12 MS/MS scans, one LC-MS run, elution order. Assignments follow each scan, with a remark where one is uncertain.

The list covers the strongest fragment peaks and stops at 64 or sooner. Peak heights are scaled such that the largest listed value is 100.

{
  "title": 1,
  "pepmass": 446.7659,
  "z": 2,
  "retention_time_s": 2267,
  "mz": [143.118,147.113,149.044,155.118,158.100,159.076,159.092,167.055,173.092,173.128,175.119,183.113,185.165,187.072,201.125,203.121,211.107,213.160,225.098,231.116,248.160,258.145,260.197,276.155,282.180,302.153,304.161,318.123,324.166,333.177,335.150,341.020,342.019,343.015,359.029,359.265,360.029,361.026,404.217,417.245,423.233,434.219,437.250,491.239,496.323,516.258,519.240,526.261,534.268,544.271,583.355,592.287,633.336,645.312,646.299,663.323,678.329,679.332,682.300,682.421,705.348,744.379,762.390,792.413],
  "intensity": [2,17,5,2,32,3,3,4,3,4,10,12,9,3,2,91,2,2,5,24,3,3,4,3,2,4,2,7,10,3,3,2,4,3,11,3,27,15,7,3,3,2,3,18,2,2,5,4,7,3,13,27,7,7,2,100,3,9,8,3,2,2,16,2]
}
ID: [-18.0106]-EVVSHVIK
Certainty: very low, 35%
Identified fragments: y1 +K (147.113), y2 +I (260.197), y3 +V (359.265), y4 +H (496.323), y5 +S (583.355), y6 +V (682.421), b2 +[-18.0106]-EV (211.107), b5 +VSH (534.268), b6 +V (633.336), b5-H2O (516.258), a2 (183.113), a3 (282.180)

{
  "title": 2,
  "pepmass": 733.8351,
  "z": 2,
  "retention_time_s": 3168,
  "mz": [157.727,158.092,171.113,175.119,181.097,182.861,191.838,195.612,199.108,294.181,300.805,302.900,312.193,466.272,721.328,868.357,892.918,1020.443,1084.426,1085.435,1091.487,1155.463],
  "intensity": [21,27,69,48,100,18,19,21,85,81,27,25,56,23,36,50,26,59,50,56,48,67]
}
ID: PTLATDM[+15.9949]GTMQER
Certainty: fairly high, 95%
Identified fragments: y1 +R (175.119), y6 (721.328), y7 +M[+15.9949] (868.357), y9 +TD (1084.426), y10 +A (1155.463), b2 +PT (199.108), b3 +L (312.193), y1-NH3 (158.092), y9-CH4SO (1020.443), b2-H2O (181.097), b3-H2O (294.181), b5-H2O (466.272), a2 (171.113), y9 iso1 (1085.435)

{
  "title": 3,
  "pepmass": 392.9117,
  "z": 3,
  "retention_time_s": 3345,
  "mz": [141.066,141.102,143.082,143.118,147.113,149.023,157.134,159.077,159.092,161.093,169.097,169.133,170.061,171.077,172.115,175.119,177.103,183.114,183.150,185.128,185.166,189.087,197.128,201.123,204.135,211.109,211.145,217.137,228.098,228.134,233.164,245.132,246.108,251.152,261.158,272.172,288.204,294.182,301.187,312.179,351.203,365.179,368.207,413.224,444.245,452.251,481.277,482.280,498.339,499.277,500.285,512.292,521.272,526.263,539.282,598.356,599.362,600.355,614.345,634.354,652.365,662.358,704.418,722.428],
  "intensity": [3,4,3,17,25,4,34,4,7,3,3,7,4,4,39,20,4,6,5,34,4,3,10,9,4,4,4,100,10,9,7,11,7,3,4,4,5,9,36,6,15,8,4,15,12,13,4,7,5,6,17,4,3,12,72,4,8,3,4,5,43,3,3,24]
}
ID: LNVKPLVTHR
Certainty: fairly high, 90%
Identified fragments: y1 +R (175.119), y2 +H (312.179), y3 +T (413.224), y4 +V (512.292), y6 +PL (722.428), b2 +LN (228.134), y6-H2O (704.418), b2-NH3 (211.109)

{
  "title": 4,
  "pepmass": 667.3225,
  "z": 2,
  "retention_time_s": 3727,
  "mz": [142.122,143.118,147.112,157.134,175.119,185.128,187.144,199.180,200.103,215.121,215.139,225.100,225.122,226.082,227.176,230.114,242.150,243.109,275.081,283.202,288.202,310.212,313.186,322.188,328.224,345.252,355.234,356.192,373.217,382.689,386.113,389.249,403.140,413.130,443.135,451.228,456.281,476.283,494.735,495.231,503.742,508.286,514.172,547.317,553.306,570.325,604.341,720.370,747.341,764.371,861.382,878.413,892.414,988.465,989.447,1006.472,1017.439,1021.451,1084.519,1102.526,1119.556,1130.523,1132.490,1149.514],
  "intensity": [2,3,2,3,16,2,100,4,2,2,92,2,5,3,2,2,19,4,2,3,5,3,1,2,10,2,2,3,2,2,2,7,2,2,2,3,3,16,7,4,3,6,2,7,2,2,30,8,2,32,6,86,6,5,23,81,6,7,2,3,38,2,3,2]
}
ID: LAQED[+57.0215]PDYGLR
Certainty: very low, 35%
Identified fragments: y1 +R (175.119), y2 +L (288.202), y4 +YG (508.286), y6 +PD (720.370), y7 +D[+57.0215] (892.414), y8 +E (1021.451), y9 +Q (1149.514), b2 +LA (185.128), b3 +Q (313.186), y9-NH3 (1132.490), a2 (157.134)

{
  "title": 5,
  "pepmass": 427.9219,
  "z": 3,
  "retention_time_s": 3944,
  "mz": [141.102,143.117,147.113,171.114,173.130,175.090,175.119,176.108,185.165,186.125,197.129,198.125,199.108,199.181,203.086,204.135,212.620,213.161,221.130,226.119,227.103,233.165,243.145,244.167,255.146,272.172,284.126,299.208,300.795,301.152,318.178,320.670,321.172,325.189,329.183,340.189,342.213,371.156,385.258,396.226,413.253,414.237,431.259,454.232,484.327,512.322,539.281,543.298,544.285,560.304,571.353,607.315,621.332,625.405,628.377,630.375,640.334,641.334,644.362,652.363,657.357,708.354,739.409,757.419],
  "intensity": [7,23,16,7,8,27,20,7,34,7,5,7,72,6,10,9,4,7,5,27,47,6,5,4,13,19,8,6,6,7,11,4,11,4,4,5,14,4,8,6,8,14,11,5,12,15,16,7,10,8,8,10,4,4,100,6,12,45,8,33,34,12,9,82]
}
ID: AVGK[+57.0215]VIPELNGK
Certainty: low, 55%
Alternative assignments: [+57.0215]-AVGKVIPELNGK (very low, 15%)
Identified fragments for the first candidate: y1 +K (147.113), y2 +G (204.135), y3 +N (318.178), y4 +L (431.259), y5 +E (560.304), y6 +P (657.357), y6^2 (329.183), b2 +AV (171.114), b4 +GK[+57.0215] (413.253), b5 +V (512.322), b6 +I (625.405), y2-H2O (186.125), y3-NH3 (301.152), y4-NH3 (414.237), y6-NH3 (640.334), y6-NH3^2 (320.670), b4-NH3 (396.226), b4-H2O^2 (198.125), a2 (143.117), a4 (385.258), a5 (484.327), int IPE (340.189), int VGK[+57.0215] (342.213), int PELN (454.232)

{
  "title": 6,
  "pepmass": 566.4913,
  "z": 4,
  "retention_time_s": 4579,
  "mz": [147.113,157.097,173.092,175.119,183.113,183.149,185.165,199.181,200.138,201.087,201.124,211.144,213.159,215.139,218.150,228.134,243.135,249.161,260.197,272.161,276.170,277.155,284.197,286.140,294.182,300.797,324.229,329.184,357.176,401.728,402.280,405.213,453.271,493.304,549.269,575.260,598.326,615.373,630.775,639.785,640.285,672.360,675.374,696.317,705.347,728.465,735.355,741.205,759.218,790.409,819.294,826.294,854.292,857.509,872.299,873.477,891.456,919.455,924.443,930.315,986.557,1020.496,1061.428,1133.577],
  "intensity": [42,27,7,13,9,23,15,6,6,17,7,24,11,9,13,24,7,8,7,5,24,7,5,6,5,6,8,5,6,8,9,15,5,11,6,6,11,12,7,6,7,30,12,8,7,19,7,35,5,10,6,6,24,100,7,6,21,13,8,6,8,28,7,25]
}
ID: EC[+57.0215]C[+57.0215]HGDLLEC[+57.0215]ADDR[+0.9840]AELAK
Certainty: very low, 25%
Identified fragments: y1 +K (147.113), y2 +A (218.150), y10^2 (575.260), y11^2 +E (639.785), b6 (759.218), b7 +L (872.299), y2-H2O (200.138), y2-NH3 (201.124), y11-H2O^2 (630.775), b6-H2O (741.205), b7-H2O (854.292), y11^2 iso1 (640.285)

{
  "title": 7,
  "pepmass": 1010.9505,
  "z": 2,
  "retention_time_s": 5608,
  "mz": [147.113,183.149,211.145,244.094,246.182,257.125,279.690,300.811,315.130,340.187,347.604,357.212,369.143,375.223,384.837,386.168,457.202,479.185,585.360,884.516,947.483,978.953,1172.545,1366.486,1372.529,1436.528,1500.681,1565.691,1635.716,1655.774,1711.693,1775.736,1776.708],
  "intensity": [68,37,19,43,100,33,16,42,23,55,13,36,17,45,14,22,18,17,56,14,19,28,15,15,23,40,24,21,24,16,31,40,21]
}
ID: AANEAGYFNEEM[+15.9949]APIEVK plus a sodium ion in place of a proton (+21.982 Da), site not determined
Certainty: low, 40%
Identified fragments: y1 +K (147.113), y2 +V (246.182), y3 +E (375.223), y5 +PI (585.360), y14 (1635.716), b3 +AAN (257.125), b4 +E (386.168), b5 +A (457.202), b13 (1436.528), b16 +PIE (1775.736), y3-H2O (357.212), b4-NH3 (369.143), precursor-CH4SO^2 (978.953), int PI-CO (183.149), int PI (211.145), int NE (244.094), int ANE (315.130), int PIE (340.187)

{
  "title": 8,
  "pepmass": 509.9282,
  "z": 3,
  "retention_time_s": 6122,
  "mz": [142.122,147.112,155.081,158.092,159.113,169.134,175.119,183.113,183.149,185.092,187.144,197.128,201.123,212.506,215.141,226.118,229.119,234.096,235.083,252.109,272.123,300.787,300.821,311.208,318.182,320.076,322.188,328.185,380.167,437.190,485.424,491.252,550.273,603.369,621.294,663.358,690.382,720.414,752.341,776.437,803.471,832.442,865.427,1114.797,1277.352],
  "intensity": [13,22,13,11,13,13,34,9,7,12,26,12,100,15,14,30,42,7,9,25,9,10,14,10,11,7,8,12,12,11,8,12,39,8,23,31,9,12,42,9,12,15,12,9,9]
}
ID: NHQGLLLMD[-18.0106]TTFR
Certainty: low, 40%
Alternative assignments: NHQGLLLMDT[-18.0106]TFR (very low, 25%); NHQGLLLMDTT[-18.0106]FR (very low, 25%)
Identified fragments for the first candidate: y1 +R (175.119), y2 +F (322.188), y5 +D[-18.0106]TT (621.294), y6 +M (752.341), y7 +L (865.427), b2 +NH (252.109), b3 +Q (380.167), b4 +G (437.190), b5 +L (550.273), b6 +L (663.358), b7 +L (776.437), y1-NH3 (158.092), b2-H2O (234.096), b2-NH3 (235.083)

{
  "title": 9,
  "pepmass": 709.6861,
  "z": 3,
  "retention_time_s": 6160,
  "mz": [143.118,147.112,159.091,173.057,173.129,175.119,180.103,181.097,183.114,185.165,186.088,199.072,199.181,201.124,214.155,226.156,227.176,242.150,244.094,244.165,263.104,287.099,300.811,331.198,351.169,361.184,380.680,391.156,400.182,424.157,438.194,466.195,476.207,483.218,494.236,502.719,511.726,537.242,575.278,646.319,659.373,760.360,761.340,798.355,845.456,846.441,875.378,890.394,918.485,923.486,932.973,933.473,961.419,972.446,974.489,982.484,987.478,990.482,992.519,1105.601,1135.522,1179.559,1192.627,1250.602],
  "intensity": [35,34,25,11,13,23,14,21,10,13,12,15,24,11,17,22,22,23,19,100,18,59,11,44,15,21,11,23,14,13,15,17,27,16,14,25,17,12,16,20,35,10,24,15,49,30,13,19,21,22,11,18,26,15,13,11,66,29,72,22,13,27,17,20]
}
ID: FN[+0.9840]GGGHINHSIFWTNLSPK
Certainty: high, 99%
Identified fragments: y1 +K (147.112), y2 +P (244.165), y3 +S (331.198), y6 +TNL (659.373), y7 +W (845.456), y8 +F (992.519), y9 +I (1105.601), y10 +S (1192.627), y17^2 (932.973), y18^2 +N[+0.9840] (990.482), b2 +FN[+0.9840] (263.104), b8 (798.355), b10^2 +HS (511.726), b11 +I (1135.522), y2-H2O (226.156), b10-H2O^2 (502.719), int N[+0.9840]GGG (287.099), imm W (159.091), y17^2 iso1 (933.473)

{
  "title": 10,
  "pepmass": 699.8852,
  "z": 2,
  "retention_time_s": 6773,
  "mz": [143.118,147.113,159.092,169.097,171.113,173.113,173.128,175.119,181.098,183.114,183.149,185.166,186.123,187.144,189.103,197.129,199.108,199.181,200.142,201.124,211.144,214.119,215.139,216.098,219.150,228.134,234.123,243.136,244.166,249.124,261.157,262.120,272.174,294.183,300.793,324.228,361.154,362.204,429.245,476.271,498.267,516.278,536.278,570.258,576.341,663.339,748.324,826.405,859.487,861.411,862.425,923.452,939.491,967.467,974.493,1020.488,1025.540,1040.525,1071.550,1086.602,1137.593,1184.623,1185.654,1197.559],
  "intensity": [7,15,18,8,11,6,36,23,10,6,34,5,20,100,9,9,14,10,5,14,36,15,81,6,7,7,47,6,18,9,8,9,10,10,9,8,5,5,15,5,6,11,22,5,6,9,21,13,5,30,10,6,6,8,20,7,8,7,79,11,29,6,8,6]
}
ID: TIIPLIS[+27.9949]QC[+57.0215]TPK
Certainty: low, 55%
Alternative assignments: TIIPLISQC[+57.0215]T[+27.9949]PK (very low, 35%)
Identified fragments for the first candidate: y1 +K (147.113), y2 +P (244.166), y6 (748.324), y7 +I (861.411), y8 +L (974.493), y9 +P (1071.550), y9^2 (536.278), y10 +I (1184.623), b2 +TI (215.139), b2-H2O (197.129), b10-H2O (1137.593), a2 (187.144), int TP-CO (171.113), int TP-H2O (181.098), int IP-CO (183.149), int TP (199.108), int IP (211.144), int IIP (324.228)

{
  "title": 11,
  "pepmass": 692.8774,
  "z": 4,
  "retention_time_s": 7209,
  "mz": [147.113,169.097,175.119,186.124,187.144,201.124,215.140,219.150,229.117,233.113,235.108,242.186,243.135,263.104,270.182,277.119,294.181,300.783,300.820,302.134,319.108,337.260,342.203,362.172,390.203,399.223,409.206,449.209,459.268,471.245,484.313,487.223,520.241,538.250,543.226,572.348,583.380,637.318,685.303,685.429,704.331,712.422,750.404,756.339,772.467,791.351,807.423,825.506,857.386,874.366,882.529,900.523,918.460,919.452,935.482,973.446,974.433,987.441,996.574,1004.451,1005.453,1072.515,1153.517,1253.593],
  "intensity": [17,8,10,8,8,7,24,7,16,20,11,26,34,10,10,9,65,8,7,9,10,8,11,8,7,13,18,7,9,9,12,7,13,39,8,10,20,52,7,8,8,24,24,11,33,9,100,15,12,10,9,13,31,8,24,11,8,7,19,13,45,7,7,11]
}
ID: ITKFESAFLSHVVSQH[+57.0215]QSLLGNIR
Certainty: very low, 15%
Alternative assignments: ITKFESAFLSH[+57.0215]VVSQHQSLLGNIR (very low, 15%); ITK[+57.0215]FESAFLSHVVSQHQSLLGNIR (very low, 10%)
Identified fragments for the first candidate: y1 +R (175.119), y4 +GNI (459.268), y5 +L (572.348), y6 +L (685.429), y7 +S (772.467), y8 +Q (900.523), b2 +IT (215.140), y8-H2O (882.529), a2 (187.144)

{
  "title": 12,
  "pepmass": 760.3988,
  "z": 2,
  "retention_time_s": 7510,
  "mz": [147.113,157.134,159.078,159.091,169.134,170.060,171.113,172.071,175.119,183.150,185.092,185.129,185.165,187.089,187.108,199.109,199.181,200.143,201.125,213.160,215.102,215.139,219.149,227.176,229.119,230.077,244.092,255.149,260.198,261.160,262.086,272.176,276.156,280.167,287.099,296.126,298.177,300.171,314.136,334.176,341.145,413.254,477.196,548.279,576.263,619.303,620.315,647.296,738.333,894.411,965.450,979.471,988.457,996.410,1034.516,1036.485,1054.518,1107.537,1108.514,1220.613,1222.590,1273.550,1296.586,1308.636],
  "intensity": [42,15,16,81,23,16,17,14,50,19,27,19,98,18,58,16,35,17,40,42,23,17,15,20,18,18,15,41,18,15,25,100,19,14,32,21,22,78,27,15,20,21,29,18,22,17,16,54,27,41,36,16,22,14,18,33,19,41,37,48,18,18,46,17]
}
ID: WLLAAAGVEFE[+57.0215]EK
Certainty: very low, 20%
Alternative assignments: WLLAAAGVE[+57.0215]FEEK (very low, 20%)
Identified fragments for the first candidate: y1 +K (147.113), y2 +E (276.156), y5 +EFE[+57.0215] (738.333), y7 +GV (894.411), y8 +A (965.450), y9 +A (1036.485), y10 +A (1107.537), y11 +L (1220.613), b2 +WL (300.171), b3 +L (413.254), a2 (272.176), imm W (159.091)

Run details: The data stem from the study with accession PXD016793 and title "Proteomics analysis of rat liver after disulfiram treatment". Origin (species): Rattus norvegicus. Protease for the digest: trypsin. Instrument: Q Exactive; fragmentation: HCD.